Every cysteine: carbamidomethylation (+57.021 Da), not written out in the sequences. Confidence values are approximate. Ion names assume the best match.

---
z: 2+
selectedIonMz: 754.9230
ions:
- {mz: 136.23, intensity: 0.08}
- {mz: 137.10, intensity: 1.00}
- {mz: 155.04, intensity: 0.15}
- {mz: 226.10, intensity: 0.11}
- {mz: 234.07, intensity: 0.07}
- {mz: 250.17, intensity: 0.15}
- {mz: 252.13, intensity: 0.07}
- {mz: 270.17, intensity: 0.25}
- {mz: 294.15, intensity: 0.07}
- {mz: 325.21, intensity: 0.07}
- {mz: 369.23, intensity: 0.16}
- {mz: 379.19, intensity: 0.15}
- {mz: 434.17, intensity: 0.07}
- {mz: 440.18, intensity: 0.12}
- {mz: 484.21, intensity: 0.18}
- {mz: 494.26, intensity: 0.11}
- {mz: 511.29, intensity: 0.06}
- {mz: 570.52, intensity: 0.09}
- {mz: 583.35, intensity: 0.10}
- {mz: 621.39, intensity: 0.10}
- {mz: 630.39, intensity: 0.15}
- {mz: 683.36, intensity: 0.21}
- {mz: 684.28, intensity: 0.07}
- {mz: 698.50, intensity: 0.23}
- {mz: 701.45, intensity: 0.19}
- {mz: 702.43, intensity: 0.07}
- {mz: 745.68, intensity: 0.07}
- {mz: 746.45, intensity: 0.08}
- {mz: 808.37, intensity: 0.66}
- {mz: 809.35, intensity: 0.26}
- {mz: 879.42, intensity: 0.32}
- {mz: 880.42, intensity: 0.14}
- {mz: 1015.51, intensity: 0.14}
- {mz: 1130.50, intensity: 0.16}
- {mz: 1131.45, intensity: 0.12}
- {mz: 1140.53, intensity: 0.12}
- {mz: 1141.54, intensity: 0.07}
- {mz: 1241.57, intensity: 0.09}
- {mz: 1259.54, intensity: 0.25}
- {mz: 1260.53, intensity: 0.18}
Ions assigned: 155.04 = y1 +K[Label:13C(6)15N(2)] | 270.17 = y2 +D | 369.23 = y3 +V | 484.21 = y4 +D | 583.35 = y5 +V | 808.37 = y7 +PQ | 879.42 = y8 +A | 440.18 = y8^2 | 1015.51 = y9 +K[Label:13C(6)15N(2)] | 1130.50 = y10 +D | 1259.54 = y11 +E | 698.50 = y12^2 +K[Label:13C(6)15N(2)] | 250.17 = b2 +LK[Label:13C(6)15N(2)] | 379.19 = b3 +E | 494.26 = b4 +D | 630.39 = b5 +K[Label:13C(6)15N(2)] | 701.45 = b6 +A | 1140.53 = b10 | 137.10 = y1-H2O | 252.13 = y2-H2O | 1241.57 = y11-H2O | 621.39 = y11-H2O^2 | 683.36 = b6-H2O | 702.43 = b6 13C | 809.35 = y7 13C | 880.42 = y8 13C | 1131.45 = y10 13C | 1141.54 = b10 13C | 1260.53 = y11 13C
Ranking:
* LK[Label:13C(6)15N(2)]EDK[Label:13C(6)15N(2)]APQVDVDK[Label:13C(6)15N(2)]	99%
Modified residues: a heavy SILAC label on K2, a heavy SILAC label on K5 and a heavy SILAC label on K13 | Formula: C46[13C]18H109N11[15N]6O23 | Monoisotopic mass: 1507.8308 Da | Precursor error: +0.4 ppm | Bond coverage: 11 of 12 | Source protein: Glycine--tRNA ligase (GARS1, P41250) | Position in protein: 81-93 | Neutral mass: 1507.831 Da

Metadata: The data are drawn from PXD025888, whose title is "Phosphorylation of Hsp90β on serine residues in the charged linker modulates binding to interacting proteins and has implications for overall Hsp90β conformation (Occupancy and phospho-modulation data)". Sampled organism(s): Homo sapiens. MS used: Orbitrap Fusion. Low-resolution MS/MS; allow 0.5 m/z on fragment masses.